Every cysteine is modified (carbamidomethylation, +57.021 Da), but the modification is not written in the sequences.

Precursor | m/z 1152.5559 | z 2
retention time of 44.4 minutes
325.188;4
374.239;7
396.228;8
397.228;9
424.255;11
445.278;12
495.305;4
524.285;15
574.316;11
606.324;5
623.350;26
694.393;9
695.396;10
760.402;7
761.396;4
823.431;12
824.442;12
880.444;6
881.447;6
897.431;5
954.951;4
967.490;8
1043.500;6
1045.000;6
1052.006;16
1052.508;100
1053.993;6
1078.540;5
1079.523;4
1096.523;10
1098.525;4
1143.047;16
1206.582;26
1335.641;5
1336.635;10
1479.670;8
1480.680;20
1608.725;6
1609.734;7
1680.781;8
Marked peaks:
ion	m/z
y5	695.40
y6	824.44
b12	1480.68
b13	1609.73
b7-H2O	881.45
Putative peptide: YYQPIPHSWHNGERVHQR, 60%
Neutral mass: 2303.097 Da
Likely also present: AQPVQVAEGSEPDSFWEALGGK [z=2] - y4 374.24, y5 445.28, b5 524.29, y6 574.32, b6 623.35, b7 694.39, y7 760.40, b8 823.43, b10 967.49, b11 1096.52, y11 1206.58, y14 1479.67, y15 1608.73

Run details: This sample is of Ovis aries origin. Protease: trypsin. Measurements were performed with timsTOF Pro as the instrument.